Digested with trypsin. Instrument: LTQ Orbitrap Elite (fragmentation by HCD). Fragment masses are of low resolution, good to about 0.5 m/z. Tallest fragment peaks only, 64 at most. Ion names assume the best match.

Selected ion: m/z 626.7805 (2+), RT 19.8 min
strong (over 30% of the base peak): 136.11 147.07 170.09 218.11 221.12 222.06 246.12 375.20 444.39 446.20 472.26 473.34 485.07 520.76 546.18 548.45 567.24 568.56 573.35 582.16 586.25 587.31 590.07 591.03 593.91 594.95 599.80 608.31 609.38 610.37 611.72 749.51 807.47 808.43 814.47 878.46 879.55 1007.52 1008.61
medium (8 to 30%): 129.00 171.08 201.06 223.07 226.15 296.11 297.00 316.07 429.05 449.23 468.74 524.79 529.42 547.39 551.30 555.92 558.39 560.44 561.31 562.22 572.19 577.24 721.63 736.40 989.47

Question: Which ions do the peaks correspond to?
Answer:
m/z 147.07: y1
m/z 736.40: y6
m/z 807.47: y7
m/z 878.46: y8
m/z 1007.52: y9
m/z 246.12: b2
m/z 375.20: b3
m/z 446.20: b4
m/z 201.06: y2-NH3
m/z 989.47: y9-H2O
m/z 429.05: b4-NH3
m/z 218.11: a2 or y2
m/z 808.43: y7 iso1
m/z 879.55: y8 iso1
m/z 1008.61: y9 iso1

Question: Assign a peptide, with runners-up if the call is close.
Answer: {"NMEAAEEM(+15.99)IAK": "secure, 99%"}

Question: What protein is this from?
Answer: Protein Tlp homolog (tlp, B8I663, Ruminiclostridium cellulolyticum), residues 26 to 36.